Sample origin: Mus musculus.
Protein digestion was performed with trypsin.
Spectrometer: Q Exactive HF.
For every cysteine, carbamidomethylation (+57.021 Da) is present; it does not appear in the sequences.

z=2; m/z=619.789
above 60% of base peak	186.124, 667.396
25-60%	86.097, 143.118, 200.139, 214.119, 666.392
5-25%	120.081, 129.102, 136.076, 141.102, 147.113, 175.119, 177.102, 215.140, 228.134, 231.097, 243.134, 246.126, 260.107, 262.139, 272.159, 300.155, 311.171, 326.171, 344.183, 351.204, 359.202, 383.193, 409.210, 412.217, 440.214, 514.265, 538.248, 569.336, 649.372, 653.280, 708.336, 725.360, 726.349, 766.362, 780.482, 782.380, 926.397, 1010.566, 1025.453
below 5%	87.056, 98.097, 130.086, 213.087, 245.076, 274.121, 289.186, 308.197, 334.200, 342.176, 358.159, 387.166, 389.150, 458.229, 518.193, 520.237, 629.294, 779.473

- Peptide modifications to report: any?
  No reportable modification.

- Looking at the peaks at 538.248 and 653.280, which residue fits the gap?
  A difference of 115.032 is observed; it matches aspartate (D), residue mass 115.027.

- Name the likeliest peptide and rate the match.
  {"GGVVCIDEFDK": "99%"}

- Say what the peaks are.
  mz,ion
186.12,a3
86.10,imm L/I
214.12,b3
926.40,y7
766.36,y6
653.28,y5
129.10,y1-H2O
1025.45,y8
409.21,y3
262.14,y2
147.11,y1
120.08,imm F
538.25,y4
389.15,internal CID
520.24,y4-H2O
130.09,y1-NH3
518.19,internal CIDE
87.06,a2
358.16,internal IDE

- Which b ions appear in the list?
  b3.

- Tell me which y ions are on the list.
  y1, y2, y3, y4, y5, y6, y7 and y8.

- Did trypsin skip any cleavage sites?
  No missed cleavages.